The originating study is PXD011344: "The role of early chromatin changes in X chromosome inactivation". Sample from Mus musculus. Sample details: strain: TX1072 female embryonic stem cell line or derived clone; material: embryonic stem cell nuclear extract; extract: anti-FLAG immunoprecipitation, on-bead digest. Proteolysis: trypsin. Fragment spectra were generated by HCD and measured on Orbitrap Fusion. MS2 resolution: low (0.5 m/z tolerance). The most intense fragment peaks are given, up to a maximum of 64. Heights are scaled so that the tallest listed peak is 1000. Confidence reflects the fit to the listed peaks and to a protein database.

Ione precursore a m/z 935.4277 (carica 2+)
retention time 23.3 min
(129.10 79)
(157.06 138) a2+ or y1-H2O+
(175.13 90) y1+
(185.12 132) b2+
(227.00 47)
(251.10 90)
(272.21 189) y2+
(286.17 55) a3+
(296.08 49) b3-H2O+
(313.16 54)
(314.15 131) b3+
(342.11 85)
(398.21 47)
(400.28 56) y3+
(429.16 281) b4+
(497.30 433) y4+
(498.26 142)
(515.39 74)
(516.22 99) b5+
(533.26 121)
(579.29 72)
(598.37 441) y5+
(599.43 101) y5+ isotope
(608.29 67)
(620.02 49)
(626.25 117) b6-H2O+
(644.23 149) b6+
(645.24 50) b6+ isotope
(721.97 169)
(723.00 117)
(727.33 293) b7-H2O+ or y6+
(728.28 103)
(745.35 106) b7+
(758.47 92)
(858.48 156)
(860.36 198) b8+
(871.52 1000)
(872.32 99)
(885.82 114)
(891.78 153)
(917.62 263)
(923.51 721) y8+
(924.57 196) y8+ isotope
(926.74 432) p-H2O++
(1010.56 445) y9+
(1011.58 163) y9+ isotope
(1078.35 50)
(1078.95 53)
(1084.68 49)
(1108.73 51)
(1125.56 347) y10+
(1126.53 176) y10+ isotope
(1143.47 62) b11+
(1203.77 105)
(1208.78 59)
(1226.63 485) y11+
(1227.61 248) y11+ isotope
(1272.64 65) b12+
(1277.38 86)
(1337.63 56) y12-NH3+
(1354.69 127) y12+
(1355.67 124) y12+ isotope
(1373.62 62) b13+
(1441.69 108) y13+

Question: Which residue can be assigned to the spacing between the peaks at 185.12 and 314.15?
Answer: The observed gap, 129.03, agrees with the residue mass of glutamate (E), 129.04.

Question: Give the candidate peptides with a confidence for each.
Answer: SPEDSQTDSPVETPQPR
Estimated probability: 0.99

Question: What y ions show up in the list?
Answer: y1, y2, y3, y4, y5, y8, y9, y10, y11, y12 and y13.

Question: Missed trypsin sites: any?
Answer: No missed cleavages.

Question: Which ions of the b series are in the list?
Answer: b2, b3, b4, b5, b6, b7, b8, b11, b12 and b13.